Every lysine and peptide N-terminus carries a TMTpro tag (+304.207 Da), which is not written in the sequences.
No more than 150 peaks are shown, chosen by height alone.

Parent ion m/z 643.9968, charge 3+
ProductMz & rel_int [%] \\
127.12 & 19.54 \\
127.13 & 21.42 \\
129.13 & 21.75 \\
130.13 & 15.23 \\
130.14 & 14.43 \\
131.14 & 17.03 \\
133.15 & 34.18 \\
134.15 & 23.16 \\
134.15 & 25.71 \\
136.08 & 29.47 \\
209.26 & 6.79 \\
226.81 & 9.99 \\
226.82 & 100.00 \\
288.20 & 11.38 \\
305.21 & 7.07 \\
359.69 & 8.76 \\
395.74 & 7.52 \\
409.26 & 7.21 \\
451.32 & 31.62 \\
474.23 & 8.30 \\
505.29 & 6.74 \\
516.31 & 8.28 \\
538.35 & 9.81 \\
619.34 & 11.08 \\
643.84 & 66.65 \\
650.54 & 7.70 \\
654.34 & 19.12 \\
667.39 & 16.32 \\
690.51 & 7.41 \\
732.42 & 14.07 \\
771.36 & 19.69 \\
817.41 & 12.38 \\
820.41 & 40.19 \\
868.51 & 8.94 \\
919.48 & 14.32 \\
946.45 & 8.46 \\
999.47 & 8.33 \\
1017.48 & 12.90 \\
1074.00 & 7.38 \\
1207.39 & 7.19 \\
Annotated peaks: [(451.32, "y1"), (538.35, "y2"), (667.39, "y3"), (654.34, "b3"), (817.41, "b4"), (946.45, "b5"), (1017.48, "b6"), (999.47, "b6-H2O"), (136.08, "imm Y"), (305.21, "cleaved tag"), (127.12, "tag reporter"), (127.13, "tag reporter"), (129.13, "tag reporter"), (130.13, "tag reporter"), (130.14, "tag reporter"), (131.14, "tag reporter"), (133.15, "tag reporter"), (134.15, "tag reporter"), (134.15, "tag reporter")]
Leading candidate: SDFYEAVM(ox)ESK - 99%
Mods: oxidation on M8
Formula: C73[13C]14H134N14[15N]4O28S
Monoisotopic mass: 1928.9687 Da
Share of listed intensity explained: 48%
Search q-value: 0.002
Protein: Ribonuclease R (vacB, Q6MQN7)
Taxon: Bdellovibrio bacteriovorus
Measured neutral mass: 1928.969 Da

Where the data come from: The sample was prepared from Bdellovibrio bacteriovorus HD100. The sample: strain: HD100 and K-12 MG1655; material: cell pellet; genotype: wild type; medium: Ca/HEPES buffer. Proteins were subjected to digestion with trypsin. The mass spectrometer was Orbitrap Fusion Lumos.